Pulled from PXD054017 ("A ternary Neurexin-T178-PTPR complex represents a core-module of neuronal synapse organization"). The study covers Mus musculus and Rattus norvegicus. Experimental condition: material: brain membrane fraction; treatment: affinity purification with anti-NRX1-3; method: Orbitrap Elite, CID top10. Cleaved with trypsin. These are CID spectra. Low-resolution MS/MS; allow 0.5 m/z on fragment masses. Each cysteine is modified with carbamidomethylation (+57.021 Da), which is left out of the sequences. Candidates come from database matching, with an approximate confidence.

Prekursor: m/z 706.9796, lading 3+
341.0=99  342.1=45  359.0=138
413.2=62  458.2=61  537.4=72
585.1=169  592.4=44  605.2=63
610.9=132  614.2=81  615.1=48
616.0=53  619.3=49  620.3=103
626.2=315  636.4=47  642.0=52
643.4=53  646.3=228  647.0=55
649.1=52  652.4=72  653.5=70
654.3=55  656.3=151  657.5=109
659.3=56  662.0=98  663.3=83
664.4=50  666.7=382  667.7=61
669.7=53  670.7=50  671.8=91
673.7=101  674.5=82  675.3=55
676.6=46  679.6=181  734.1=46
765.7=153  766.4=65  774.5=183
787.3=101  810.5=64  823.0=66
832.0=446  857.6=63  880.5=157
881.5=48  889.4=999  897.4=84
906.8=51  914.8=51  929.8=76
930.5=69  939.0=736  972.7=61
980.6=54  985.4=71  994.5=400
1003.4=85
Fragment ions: 413.2 -> y_3 | 585.1 -> y_5 | 656.3 -> y_6 | 787.3 -> y_7 | 537.4 -> y_10++ | 610.9 -> y_11++ | 646.3 -> y_12++ | 774.5 -> y_14++ | 832.0 -> y_15++ | 889.4 -> y_16++ | 939.0 -> y_17++ | 626.2 -> y_17+++ | 1003.4 -> y_18++ | 666.7 -> b_12++ | 897.4 -> y_8-H2O | 880.5 -> y_16-H2O++ | 994.5 -> y_18-H2O++
Top hit: LT[+27.9949]VDDQQAM[+15.9949]TGQMAGDHTR [moderate]; else [+27.9949]-LTVDDQQAM[+15.9949]TGQMAGDHTR [very weak]